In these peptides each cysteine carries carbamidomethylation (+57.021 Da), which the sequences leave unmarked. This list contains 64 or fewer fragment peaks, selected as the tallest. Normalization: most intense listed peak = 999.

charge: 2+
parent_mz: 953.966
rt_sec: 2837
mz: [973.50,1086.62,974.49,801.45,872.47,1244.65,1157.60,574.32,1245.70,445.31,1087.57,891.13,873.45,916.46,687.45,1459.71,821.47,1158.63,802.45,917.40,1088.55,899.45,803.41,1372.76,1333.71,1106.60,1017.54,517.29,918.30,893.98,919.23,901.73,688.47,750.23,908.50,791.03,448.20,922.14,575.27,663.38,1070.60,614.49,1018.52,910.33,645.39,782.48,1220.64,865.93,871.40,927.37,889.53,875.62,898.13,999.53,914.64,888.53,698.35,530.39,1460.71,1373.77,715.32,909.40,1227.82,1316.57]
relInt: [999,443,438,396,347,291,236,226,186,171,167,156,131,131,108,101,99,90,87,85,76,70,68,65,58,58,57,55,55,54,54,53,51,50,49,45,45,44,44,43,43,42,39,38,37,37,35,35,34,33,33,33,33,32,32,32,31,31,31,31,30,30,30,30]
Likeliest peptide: FAGGDSQSAITANIEAQAR, 0.99
Modified residues: none; Calculated mass: 1905.9181 Da; Bond coverage: 11 of 18; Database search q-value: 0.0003; Species: Trypanosoma cruzi
Assigned peaks: 445.31 is y4, 448.20 is b5, 517.29 is b6-H2O, 574.32 is y5, 575.27 is y5 13C, 645.39 is b7-H2O, 663.38 is b7, 687.45 is y6, 688.47 is y6 13C, 750.23 is b8, 801.45 is y7, 802.45 is y7 13C, 821.47 is b9, 872.47 is y8, 873.45 is y8 13C, 916.46 is b10-H2O, 973.50 is y9, 974.49 is y9 13C, 1017.54 is b11-H2O, 1086.62 is y10, 1087.57 is y10 13C, 1106.60 is b12, 1157.60 is y11, 1158.63 is y11 13C, 1220.64 is b13, 1244.65 is y12, 1245.70 is y12 13C, 1316.57 is b14-NH3, 1333.71 is b14, 1372.76 is y13, 1373.77 is y13 13C, 1459.71 is y14, 1460.71 is y14 13C

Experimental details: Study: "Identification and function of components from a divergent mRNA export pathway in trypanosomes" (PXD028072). Sample organism: Trypanosoma cruzi Dm28c. Conditions of this sample: strain: Dm28c; treatment: pull-down bait TcSub2. The enzyme used for digestion was trypsin. The experiment used LTQ Orbitrap XL ETD as its mass spectrometer. Fragments were measured at unit resolution, so match them within 0.5 m/z.